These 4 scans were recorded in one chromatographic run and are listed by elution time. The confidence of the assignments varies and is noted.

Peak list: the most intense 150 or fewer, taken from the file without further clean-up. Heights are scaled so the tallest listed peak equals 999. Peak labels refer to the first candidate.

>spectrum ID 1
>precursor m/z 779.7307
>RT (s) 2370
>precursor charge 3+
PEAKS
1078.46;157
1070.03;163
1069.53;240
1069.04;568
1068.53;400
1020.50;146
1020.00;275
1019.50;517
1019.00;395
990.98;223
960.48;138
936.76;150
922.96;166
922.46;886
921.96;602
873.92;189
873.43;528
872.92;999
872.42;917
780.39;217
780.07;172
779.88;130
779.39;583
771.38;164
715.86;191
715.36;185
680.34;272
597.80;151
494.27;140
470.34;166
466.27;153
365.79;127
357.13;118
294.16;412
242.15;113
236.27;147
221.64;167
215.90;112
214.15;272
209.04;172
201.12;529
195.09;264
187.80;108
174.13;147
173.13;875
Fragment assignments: [(715.36, "y15++"), (872.42, "y17++"), (921.96, "y18++"), (1019.00, "y20++"), (1068.53, "y21++"), (201.12, "b2"), (494.27, "b5"), (173.13, "a2"), (466.27, "a5"), (195.09, "GH internal"), (294.16, "VGH internal"), (174.13, "a2 13C"), (715.86, "y15++ 13C"), (872.92, "y17++ 13C"), (873.43, "y17++ 13C2"), (922.46, "y18++ 13C"), (922.96, "y18++ 13C2"), (1019.50, "y20++ 13C"), (1020.00, "y20++ 13C2"), (1020.50, "y20++ 13C3"), (1069.04, "y21++ 13C")]
Matches:
* TVVGHVWQAQESAGAGATAPSRR via the M+1 peak | 60%
* something else | 40%

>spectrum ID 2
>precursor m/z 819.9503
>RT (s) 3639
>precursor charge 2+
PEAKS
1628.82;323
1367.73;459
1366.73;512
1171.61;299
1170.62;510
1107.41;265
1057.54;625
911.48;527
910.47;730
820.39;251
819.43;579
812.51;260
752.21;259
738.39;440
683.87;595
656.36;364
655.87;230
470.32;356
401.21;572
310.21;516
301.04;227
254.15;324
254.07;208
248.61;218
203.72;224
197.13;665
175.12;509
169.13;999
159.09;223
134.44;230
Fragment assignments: [(175.12, "y1"), (401.21, "y3"), (738.39, "y6"), (910.47, "y8"), (1057.54, "y9"), (1170.62, "y10"), (1366.73, "y12"), (683.87, "y12++"), (254.15, "b3-H2O"), (169.13, "VP-CO internal"), (197.13, "VP internal"), (310.21, "PVL internal"), (911.48, "y8 13C"), (1367.73, "y12 13C")]
Matches:
* ATVPVLFTAHSLPER via the M+1 peak | 99%

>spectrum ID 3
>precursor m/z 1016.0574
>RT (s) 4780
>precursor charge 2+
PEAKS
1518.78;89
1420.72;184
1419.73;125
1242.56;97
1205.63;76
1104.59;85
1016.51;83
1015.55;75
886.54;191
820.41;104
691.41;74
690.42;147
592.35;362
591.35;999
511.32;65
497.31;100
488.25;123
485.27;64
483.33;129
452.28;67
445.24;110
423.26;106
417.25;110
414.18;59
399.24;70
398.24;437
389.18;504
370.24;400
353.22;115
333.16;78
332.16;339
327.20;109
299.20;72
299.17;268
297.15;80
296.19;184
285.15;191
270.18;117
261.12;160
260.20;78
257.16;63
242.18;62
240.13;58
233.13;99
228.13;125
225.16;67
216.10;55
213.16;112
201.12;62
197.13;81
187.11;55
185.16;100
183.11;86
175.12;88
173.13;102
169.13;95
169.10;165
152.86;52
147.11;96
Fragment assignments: [(147.11, "y1"), (260.20, "y2"), (423.26, "y3"), (591.35, "y5"), (690.42, "y6"), (886.54, "y8"), (1419.73, "y13"), (1518.78, "y14"), (299.17, "b4"), (398.24, "b5"), (511.32, "b6"), (242.18, "y2-H2O"), (370.24, "a5"), (483.33, "a6"), (228.13, "GIG internal"), (270.18, "IGV internal"), (296.19, "PVV internal"), (332.16, "PAY internal"), (414.18, "GC(cam)PV internal"), (445.24, "PAYI internal"), (333.16, "PAY internal 13C"), (399.24, "b5 13C"), (592.35, "y5 13C"), (1420.72, "y13 13C")]
Matches:
* AGIGVIVSQTGC(cam)PVVPAYIK via the M+2 peak | 99%

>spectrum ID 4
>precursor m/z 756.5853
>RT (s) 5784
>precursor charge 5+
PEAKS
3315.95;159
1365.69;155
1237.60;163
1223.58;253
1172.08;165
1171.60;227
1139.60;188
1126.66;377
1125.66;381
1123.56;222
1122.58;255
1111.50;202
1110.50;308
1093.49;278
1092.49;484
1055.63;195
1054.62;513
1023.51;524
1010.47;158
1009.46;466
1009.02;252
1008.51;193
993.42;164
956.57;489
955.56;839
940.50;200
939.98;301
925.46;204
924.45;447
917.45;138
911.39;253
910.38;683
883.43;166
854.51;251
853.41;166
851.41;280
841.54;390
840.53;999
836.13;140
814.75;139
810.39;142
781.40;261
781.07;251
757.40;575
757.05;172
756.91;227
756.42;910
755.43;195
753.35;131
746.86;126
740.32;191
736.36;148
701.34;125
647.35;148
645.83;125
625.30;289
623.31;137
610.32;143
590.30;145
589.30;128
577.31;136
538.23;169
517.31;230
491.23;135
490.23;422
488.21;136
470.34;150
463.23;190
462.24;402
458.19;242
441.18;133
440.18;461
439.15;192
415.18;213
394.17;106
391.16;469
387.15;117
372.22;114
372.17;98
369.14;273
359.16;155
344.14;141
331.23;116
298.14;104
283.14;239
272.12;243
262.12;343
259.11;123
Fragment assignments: [(623.31, "y5"), (851.41, "y7"), (1122.58, "y10"), (1237.60, "y11"), (1365.69, "y12"), (883.43, "y16++"), (589.30, "y16+++"), (939.98, "y17++"), (1008.51, "y18++"), (781.07, "y21+++"), (814.75, "y22+++"), (910.38, "b9"), (1009.46, "b10"), (1110.50, "b11"), (1223.58, "b12"), (1092.49, "b11-H2O"), (359.16, "DKD internal"), (439.15, "HDAD internal"), (647.35, "PDLHIA internal"), (781.40, "y21+++ 13C"), (911.39, "b9 13C"), (1009.02, "y18++ 13C"), (1010.47, "b10 13C"), (1093.49, "b11-H2O 13C"), (1111.50, "b11 13C")]
Matches:
* GSDIVHDADVTILTPDLHIATLDKDASLDIEM(ox)TVK via the M+1 peak | 90%

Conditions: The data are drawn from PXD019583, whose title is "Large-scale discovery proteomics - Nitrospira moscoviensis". The sample derives from Nitrospira moscoviensis. Recorded for this sample: run type: fraction series; strain: M-1; genome: NZ_CP011801.1; material: cells; medium: NOB mineral salts medium with nitrite; setting: membrane bioreactor, steady state; extract: soluble protein fraction, high pH reversed-phase fractionated; fraction: high pH fraction 6. Proteins were cut into peptides with trypsin. The experiment used Q Exactive as its mass spectrometer.